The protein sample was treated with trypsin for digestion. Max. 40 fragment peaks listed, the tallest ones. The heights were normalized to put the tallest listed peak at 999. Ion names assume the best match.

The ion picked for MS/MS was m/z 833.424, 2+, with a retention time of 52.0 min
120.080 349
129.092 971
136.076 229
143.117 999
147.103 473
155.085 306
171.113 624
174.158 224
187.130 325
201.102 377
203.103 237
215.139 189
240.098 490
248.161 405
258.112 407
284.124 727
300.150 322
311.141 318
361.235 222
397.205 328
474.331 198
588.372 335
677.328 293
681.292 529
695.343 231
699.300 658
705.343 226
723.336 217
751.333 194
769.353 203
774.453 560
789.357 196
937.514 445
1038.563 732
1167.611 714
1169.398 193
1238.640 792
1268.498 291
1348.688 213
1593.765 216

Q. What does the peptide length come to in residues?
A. 14 residues long.

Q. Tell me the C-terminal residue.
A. K, lysine.

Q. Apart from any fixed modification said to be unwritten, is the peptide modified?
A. No.

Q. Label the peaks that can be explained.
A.
y2 +TK: 248.161
y4 +LI: 474.331
y5 +N: 588.372
y6 +W: 774.453
y7 +Y: 937.514
y8 +T: 1038.563
y9 +E: 1167.611
y10 +A: 1238.640
b2 +AV: 171.113
y11-H2O: 1348.688
a2: 143.117
int IT: 215.139
imm. Y: 136.076

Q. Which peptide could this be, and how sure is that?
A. AVEQAETYWNLITK
Est. probability: 0.99

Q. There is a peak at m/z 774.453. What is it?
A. The peak at m/z 774.453 is y6: the last 6 residues (WNLITK), charge 1+.

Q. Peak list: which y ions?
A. y2, y4, y5, y6, y7, y8, y9 and y10.